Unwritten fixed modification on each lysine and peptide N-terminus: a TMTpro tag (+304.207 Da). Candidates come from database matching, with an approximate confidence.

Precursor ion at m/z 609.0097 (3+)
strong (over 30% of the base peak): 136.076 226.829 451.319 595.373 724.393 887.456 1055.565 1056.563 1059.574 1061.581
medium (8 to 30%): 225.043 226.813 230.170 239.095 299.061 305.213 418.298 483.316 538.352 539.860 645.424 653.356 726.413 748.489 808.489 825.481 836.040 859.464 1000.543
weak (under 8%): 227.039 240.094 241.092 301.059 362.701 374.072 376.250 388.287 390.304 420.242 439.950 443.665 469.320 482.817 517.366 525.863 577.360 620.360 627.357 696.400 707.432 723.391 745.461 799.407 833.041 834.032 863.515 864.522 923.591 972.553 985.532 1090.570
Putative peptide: AYGGAYIVMGSK
Match confidence: 99%
Formula: C71[13C]14H135N15[15N]4O22S
Precursor error: -1.5 ppm
Intensity explained: 45%
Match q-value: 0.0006
Protein's organism: Bdellovibrio bacteriovorus
Residues the ladder does not order: Y2-G4
Assignments:
136.076: immonium Y
305.213: cleaved tag
376.250: b1
451.319: y1
538.352: y2
577.360: y3-H2O
595.373: y3
653.356: b4
696.400: a5
724.393: b5
726.413: y4
825.481: y5
859.464: a6
887.456: b6
1000.543: b7

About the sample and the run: This sample is of Bdellovibrio bacteriovorus HD100 origin. Conditions of this sample: strain: HD100 and K-12 MG1655; material: cell pellet; genotype: wild type; medium: Ca/HEPES buffer. enzyme=trypsin. The instrument was Orbitrap Fusion Lumos.